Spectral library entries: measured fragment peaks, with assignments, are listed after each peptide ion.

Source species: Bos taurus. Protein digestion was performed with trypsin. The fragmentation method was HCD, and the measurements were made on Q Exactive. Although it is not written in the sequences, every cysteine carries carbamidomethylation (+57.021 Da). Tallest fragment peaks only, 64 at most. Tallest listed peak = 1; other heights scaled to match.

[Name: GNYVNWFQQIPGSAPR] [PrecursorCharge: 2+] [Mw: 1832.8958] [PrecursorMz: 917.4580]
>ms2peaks
1635.7532;0.09
1578.7258;0.19
1535.7017;0.16
1477.6758;0.12
1472.6830;0.08
1464.6643;0.10
1400.7107;0.20 "y12"
1348.6324;0.10
1335.6145;0.19
1286.6605;0.14 "y11"
1258.6697;0.13
1257.6523;0.09
1233.6108;0.17
1231.6232;0.09
1223.5537;0.11
1222.5679;0.11
1221.5704;0.11
1171.6345;0.09
1170.6189;0.09
1128.5287;0.15
1120.5272;0.34
1100.5970;0.26 "y10"
1074.5175;0.13
1063.5287;0.09
1057.5299;0.16
953.5201;0.26 "y9"
943.5049;0.08
934.4496;0.24
908.9359;0.16 "prec-NH3²⁺"
888.3813;0.09
825.4560;0.15 "y8"
805.4001;0.19
787.4177;0.24
717.3389;0.18
697.3969;0.15 "y7"
618.2826;0.31
605.2883;0.14
584.3174;1.00 "y6"
476.2475;0.12
472.2416;0.10
444.2848;0.09
373.1723;0.15
355.1613;0.16
335.1356;0.20 "b3"
327.1667;0.12
303.9775;0.17
300.1570;0.15
298.2127;0.20
274.1038;0.14
272.1721;0.10 "y2"
258.1086;0.14
257.1246;0.12
256.0932;0.17
234.1449;0.11
215.8314;0.19
215.8053;0.52
201.1241;0.09
199.1445;0.47
186.0873;0.12
175.1190;0.08 "y1"
173.1286;0.10
171.1491;0.31
158.0932;0.08 "y1-NH3"
147.1131;0.18
ID confidence: 99%

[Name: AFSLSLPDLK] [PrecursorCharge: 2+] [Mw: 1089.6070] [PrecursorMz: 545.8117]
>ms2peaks
991.4975;0.19
987.4109;0.05
985.4783;0.04
892.5530;0.08
887.4503;0.04
878.4070;1.00
872.5046;0.28 "y8"
860.3960;0.04
830.4221;0.05
829.5307;0.05
764.3730;0.04
763.3848;0.22
732.3040;0.06
693.8244;0.04
692.4356;0.05
690.4162;0.05
672.3904;0.20 "y6"
662.3420;0.14
661.2679;0.05
650.2920;0.27
585.3621;0.03 "y5"
530.2250;0.09
527.2426;0.15
517.2573;0.13
499.2450;0.12
472.2759;0.23 "y4"
464.2173;0.14
447.2589;0.04
439.2293;0.04
428.2510;0.04 "y8-NH3²⁺"
415.2004;0.06
408.1920;0.12
398.1837;0.14
380.1706;0.83
349.1904;0.14
328.1860;0.18 "y6-NH3²⁺"
326.1736;0.05
311.1399;0.06
306.1463;0.05 "b3"
303.9830;0.19
302.1125;0.07
288.1324;0.07 "b3-H2O"
261.1243;0.20
261.0927;0.06
260.1972;0.15 "y2"
257.1410;0.04
242.1866;0.04 "y2-H2O"
235.1192;0.39
233.1288;0.08
233.0966;0.07
227.1008;0.05
219.1133;0.08 "b2"
218.1512;0.05
213.1598;0.18
201.1237;0.16
200.1377;0.04
191.1176;0.33 "a2"
187.1077;0.05
185.1649;0.90
175.1199;0.04
173.1283;0.20
159.0917;0.07
155.0813;0.04
147.1131;0.08 "y1"
ID confidence: 99%